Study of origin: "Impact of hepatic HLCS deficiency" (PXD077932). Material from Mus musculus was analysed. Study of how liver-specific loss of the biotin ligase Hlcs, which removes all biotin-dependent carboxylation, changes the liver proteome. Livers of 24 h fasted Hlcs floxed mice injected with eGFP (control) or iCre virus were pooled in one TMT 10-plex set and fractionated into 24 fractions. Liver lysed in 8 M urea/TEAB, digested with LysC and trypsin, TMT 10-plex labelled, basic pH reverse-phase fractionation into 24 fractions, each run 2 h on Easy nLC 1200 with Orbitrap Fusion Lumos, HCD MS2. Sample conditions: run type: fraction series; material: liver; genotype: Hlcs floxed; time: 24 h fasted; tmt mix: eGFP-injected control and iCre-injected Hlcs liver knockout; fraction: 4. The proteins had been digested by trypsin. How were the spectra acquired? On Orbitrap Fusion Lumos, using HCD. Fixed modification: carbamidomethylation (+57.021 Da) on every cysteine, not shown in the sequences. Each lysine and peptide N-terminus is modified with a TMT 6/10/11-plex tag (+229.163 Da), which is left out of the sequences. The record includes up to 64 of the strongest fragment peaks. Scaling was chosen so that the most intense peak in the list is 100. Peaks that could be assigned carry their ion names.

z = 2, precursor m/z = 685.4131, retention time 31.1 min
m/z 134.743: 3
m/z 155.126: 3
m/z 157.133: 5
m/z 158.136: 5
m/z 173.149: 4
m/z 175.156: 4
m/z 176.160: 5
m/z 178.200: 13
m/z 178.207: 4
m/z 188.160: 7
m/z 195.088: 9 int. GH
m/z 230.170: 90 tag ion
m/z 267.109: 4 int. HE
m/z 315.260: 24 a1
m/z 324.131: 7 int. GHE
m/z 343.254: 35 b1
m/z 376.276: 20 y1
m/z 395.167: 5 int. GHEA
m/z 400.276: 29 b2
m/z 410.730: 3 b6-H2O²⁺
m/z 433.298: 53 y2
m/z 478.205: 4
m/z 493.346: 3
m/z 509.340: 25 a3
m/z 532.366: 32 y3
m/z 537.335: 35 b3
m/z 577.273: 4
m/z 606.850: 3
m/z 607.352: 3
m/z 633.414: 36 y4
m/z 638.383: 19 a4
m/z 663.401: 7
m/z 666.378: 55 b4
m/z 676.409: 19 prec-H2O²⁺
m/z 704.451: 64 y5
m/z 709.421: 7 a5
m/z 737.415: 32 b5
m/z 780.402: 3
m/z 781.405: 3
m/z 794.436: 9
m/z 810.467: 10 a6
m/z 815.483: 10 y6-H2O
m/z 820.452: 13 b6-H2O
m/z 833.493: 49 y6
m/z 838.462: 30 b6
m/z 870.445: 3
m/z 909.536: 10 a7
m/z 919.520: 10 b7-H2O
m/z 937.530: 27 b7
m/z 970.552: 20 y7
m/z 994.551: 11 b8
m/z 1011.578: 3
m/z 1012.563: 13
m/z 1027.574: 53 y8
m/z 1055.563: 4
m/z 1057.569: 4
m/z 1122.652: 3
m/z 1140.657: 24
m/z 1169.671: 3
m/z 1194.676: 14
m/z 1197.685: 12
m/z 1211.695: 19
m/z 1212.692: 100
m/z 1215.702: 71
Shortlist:
#1 LGHEATVGK: very strong, 99%
Elemental formula: C55[13C]8H106N14[15N]2O17
Monoisotopic mass: 1368.8131 Da
Precursor mass error: -1.1 ppm
Matched intensity: 70%
Bond coverage: 8 of 8
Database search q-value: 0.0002
Source protein: ATP-citrate synthase (Acly, Q91V92)
Organism: Mus musculus
Stretches of unproven order: none